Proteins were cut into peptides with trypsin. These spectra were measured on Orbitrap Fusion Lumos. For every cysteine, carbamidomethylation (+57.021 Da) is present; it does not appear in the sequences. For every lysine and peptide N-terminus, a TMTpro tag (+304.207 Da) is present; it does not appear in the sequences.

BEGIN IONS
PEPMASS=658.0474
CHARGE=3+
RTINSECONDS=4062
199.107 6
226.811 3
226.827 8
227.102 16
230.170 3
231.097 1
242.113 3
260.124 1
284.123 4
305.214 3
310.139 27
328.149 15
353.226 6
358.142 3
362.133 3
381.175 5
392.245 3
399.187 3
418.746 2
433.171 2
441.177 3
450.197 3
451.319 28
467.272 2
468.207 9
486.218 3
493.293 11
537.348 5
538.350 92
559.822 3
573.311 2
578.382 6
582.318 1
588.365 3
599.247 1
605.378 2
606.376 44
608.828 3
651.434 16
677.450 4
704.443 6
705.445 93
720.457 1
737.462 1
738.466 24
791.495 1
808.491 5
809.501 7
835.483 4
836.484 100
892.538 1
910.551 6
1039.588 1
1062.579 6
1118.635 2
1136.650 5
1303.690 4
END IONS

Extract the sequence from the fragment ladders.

A neutral mass of 1971.120 Da follows from the precursor at m/z 658.0474 with charge 3+.

The y ladder begins at 19.018 (water plus a proton) and is read from the C-terminus:
y1 451.319: +432.301 = K(+304.21)
y2 538.350: +87.031 = S
y3 651.434: +113.084 = L/I
y4 738.466: +87.032 = S
y5 809.501: +71.035 = A
y6 910.551: +101.050 = T
y7 1039.588: +129.037 = E
y8 1136.650: +97.062 = P
Beyond the last y ion, up to the whole peptide (MH+): 835.48 = an unresolved gap

The b-ion series, read from the N-terminus, with a start of 1.007 (one proton):
b1 392.245: +391.238 = S with the terminal +304.21
b2 493.293: +101.048 = T
b3 606.376: +113.083 = L/I
b4 705.445: +99.069 = V
b5 836.484: +131.039 = M
b7 1062.579: +226.095 = a gap consistent with E + P

Matched to STIVMPETASISK, 1971.121 Da calc. The mass differences alone cannot distinguish L from I.

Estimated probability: 0.99
Annotation:
mz,ion
836.484,b5+
705.445,b4+
538.350,y2+
606.376,b3+
451.319,y1+
310.139,internal-PET-H2O
738.466,y4+
651.434,y3+
227.102,internal-PE
328.149,internal-PET
493.293,b2+
809.501,y5+
578.382,a3+
1062.579,b7+
199.107,internal-PE-CO
910.551,y6+
808.491,a5+
1136.650,y8+
677.450,a4+
1303.690,b10-H2O+
392.245,b1+
242.113,internal-TAS-H2O
305.214,intact tag
588.365,b3-H2O+
559.822,y8-H2O++
486.218,internal-PETAS
399.187,internal-PETA
358.142,internal-MPE
1118.635,y8-H2O+
260.124,internal-TAS
1039.588,y7+
791.495,y5-H2O+
720.457,y4-H2O+
892.538,y6-H2O+
231.097,internal-ET